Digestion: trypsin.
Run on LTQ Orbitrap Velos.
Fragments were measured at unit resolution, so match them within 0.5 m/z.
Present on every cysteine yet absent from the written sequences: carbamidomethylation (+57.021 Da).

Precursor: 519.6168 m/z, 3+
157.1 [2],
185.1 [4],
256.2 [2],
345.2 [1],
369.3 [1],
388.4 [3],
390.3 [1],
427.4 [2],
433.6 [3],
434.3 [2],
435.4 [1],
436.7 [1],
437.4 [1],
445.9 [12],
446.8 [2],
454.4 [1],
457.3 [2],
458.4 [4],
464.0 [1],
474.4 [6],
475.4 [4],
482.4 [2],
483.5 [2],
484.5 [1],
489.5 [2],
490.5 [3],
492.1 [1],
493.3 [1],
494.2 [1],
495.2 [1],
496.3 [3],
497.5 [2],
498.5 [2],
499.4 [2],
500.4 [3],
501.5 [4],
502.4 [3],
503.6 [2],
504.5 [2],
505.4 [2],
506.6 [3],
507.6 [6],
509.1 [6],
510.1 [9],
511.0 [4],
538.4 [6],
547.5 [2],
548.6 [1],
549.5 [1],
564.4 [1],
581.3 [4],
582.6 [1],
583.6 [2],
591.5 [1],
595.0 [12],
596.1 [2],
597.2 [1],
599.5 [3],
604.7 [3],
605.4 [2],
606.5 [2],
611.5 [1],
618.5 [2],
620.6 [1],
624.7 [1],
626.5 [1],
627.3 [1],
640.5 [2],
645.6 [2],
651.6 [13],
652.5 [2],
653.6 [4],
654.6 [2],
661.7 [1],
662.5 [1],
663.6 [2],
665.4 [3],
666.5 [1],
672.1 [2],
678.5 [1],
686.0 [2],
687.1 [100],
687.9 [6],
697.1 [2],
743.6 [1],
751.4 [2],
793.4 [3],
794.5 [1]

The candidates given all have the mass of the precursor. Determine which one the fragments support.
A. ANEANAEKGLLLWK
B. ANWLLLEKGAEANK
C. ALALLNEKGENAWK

The answer is C, ALALLNEKGENAWK. Matched b and y fragment ions: 7 for A, 4 for B and 11 for C.

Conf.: high, 99%
What each peak is: 157.1 (a2); 185.1 (b2); 256.2 (b3); 427.4 (b8++); 482.4 (b5); 538.4 (y9++); 595.0 (y10++); 651.6 (y11++); 687.1 (y12++)